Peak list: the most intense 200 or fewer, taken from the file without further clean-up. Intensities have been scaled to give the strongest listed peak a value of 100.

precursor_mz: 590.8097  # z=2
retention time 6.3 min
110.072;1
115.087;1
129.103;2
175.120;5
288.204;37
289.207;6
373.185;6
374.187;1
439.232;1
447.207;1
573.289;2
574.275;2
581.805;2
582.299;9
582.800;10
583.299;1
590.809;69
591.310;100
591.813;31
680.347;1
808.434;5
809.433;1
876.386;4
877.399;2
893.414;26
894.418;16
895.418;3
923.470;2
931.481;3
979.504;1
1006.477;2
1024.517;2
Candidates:
- RTDKYGGDLR (confidence 99%)
Modified residues: none
Explained intensity: 96%
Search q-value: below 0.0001
Source protein: NADH oxidase (DEACI_0915, A0A8S0VW01)
Residues: 191-200
Protein's organism: Acididesulfobacillus acetoxydans
Precursor neutral mass: 1179.605 Da
Labelled peaks: prec++ isotope = 591.31 | prec++ = 590.81 | y2+ = 288.20 | prec++ 2nd isotope = 591.81 | b8+ = 893.41 | b8+ isotope = 894.42 | prec-NH3++ isotope = 582.80 | prec-NH3++ = 582.30 | b3+ = 373.19 | y2+ isotope = 289.21 | y7+ = 808.43 | y1+ = 175.12 | b8-NH3+ = 876.39 | b8+ 2nd isotope = 895.42 | prec-H2O++ = 581.81 | y8+ = 923.47 | b9+ = 1006.48 | y9+ = 1024.52 | b3+ isotope = 374.19 | y6+ = 680.35 | prec-NH3++ 2nd isotope = 583.30 | b8++ = 447.21 | y7+ isotope = 809.43

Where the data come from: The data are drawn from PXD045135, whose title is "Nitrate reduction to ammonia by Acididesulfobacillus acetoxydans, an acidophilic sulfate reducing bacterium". The origin of the sample is Acididesulfobacillus acetoxydans. Recorded for this sample: strain: DSM 29876; material: cells; medium: anoxic basal medium with glycerol and yeast extract; time: mid-exponential phase; treatment: sulfate as electron acceptor (20 mM sulfate). Protein cleavage by trypsin. Recorded with HCD fragmentation (instrument: Orbitrap Exploris 480).